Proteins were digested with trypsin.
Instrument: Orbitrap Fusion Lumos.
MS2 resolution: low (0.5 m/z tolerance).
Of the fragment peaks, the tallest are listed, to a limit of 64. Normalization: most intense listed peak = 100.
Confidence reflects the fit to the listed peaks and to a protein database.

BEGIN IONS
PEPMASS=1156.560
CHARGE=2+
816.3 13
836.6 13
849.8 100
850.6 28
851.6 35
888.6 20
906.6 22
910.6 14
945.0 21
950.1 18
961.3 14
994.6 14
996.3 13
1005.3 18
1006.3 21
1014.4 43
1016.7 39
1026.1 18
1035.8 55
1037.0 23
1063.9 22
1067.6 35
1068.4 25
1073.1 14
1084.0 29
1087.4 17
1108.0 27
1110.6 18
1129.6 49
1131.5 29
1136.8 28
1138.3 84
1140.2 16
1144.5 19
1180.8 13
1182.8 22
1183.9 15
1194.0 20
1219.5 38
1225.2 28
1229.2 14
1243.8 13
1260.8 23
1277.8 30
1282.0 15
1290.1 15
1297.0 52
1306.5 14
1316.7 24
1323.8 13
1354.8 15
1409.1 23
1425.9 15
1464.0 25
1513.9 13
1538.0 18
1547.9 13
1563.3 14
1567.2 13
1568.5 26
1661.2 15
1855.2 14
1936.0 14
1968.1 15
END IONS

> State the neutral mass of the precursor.
Applying (m/z − 1.00728) × 2 yields 2311.105 Da.

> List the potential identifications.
{"DAVQNNM(ox)VQNFGEPFFLAVR": 0.99}

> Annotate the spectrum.
y7 849.8, y9 1035.8, y11 1297.0, y17^2+ 1014.4, b9 1016.7, b11 1277.8, y7 iso1 850.6, b12-18 1316.7, b11-17 1260.8, y10 1182.8, y18^2+ 1063.9, b8 888.6, y16^2+ 950.1, b17 1968.1, y10 iso1 1183.9

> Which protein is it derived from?
ubiquitinyl hydrolase 1 (SELMODRAFT_444302, D8S8U6), residues 994 to 1013; number of other genes with the same peptide: 1.

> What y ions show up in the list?
y7, y9, y10, y11, y16, y17 and y18.

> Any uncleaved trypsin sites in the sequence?
No site was missed.